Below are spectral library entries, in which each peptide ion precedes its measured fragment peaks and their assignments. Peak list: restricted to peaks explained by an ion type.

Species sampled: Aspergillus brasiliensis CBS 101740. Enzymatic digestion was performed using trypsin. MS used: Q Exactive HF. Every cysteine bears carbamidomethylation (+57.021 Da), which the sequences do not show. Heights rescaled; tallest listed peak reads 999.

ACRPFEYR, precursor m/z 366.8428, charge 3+
mz=102.055 h=210 id=imm(E),
mz=112.087 h=208 id=imm(R-17),
mz=120.081 h=224 id=imm(F),
mz=136.075 h=281 id=imm(Y),
mz=158.092 h=232 id=y1-17,
mz=175.118 h=726 id=y1,
mz=338.182 h=828 id=y2,
mz=356.175 h=212 id=y5^2,
mz=434.225 h=476 id=y6^2,
mz=467.229 h=222 id=y3,
mz=514.242 h=999 id=y7^2,
mz=711.340 h=532 id=y5
Match probability: 99%

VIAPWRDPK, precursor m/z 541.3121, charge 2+
mz=84.081 h=212 id=imm(K-17),
mz=86.097 h=374 id=imm(L/I),
mz=129.102 h=405 id=y1-18,
mz=130.086 h=185 id=y1-17,
mz=141.102 h=288 id=AP-28 internal,
mz=147.113 h=336 id=y1,
mz=169.096 h=244 id=AP internal,
mz=185.164 h=489 id=a2,
mz=213.159 h=460 id=b2,
mz=226.154 h=151 id=y2-18,
mz=244.165 h=999 id=y2,
mz=555.265 h=181 id=PWRD internal,
mz=798.422 h=271 id=y6,
mz=838.458 h=704 id=b7
Match probability: 98%